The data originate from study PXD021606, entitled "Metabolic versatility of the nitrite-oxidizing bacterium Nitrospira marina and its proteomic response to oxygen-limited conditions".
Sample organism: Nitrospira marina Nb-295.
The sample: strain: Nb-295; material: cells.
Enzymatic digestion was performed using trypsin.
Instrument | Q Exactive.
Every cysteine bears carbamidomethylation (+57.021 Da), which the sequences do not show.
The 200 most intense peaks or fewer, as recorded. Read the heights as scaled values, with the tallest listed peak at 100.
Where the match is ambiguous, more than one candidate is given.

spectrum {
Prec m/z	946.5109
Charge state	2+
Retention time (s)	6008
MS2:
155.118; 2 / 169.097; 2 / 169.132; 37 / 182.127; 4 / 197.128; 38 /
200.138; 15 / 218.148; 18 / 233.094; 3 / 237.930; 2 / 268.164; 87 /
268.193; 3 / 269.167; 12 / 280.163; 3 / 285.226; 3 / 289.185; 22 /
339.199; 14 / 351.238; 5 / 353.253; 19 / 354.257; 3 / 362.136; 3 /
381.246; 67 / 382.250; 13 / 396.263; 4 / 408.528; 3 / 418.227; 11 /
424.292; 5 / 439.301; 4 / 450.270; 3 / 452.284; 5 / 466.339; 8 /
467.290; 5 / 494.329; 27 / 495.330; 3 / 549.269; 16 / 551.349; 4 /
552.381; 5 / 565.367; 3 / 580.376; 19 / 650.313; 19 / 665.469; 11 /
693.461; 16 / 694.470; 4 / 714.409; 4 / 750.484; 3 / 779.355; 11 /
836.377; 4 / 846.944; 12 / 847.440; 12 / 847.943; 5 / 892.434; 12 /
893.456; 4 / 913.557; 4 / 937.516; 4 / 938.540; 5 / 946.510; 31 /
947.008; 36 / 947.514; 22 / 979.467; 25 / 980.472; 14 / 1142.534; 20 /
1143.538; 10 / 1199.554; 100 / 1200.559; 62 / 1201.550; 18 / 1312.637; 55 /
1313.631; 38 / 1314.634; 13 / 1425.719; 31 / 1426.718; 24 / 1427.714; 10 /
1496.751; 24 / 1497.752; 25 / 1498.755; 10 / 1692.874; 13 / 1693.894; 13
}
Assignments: none made
Proposed sequence: unassigned